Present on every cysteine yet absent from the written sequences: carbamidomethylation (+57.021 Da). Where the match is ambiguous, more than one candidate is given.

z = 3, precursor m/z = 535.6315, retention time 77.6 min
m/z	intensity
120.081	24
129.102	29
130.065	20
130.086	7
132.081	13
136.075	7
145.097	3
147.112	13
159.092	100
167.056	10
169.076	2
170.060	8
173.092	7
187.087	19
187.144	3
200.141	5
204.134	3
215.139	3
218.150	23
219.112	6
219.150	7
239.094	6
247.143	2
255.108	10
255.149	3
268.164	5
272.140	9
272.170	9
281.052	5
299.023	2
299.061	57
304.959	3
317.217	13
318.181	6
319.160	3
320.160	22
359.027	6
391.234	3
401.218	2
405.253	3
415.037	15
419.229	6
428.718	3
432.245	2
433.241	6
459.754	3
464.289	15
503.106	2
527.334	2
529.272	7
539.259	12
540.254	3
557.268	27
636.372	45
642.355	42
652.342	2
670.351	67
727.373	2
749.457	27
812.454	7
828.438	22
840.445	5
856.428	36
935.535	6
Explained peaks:
147.112: y1 +K
218.150: y2 +A
317.217: y3 +V
464.289: y4 +F
268.164: y5^2 +A
636.372: y6 +T
749.457: y7 +L
935.535: y8 +W
272.140: b2 +DR
557.268: b5 +PTS
670.351: b6 +L
856.428: b7 +W
428.718: b7^2
129.102: y1-H2O
130.086: y1-NH3
200.141: y2-H2O
459.754: y8-NH3^2
255.108: b2-NH3
539.259: b5-H2O
652.342: b6-H2O
529.272: a5
642.355: a6
828.438: a7
145.097: TA-CO internal
173.092: TA internal
187.144: LT-CO internal
215.139: LT internal
219.112: AF internal
219.150: FV-CO internal
247.143: FV internal
318.181: AFV internal
320.160: TAF internal
401.218: WLT internal
419.229: TAFV internal
120.081: immonium F
159.092: immonium W
Ranked matches:
- DRPTSLWLTAFVAK	90%
Modified residues: none; Molecular formula: C75H117N19O20; Calculated monoisotopic mass: 1603.8722 Da; Error: +0.3 ppm; Explained intensity: 73%; Cleavages seen: 10 of 13

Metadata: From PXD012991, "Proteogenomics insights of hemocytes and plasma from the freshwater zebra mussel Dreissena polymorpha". Species: Dreissena polymorpha. For digestion, trypsin was used. What were the spectra measured on? Q Exactive.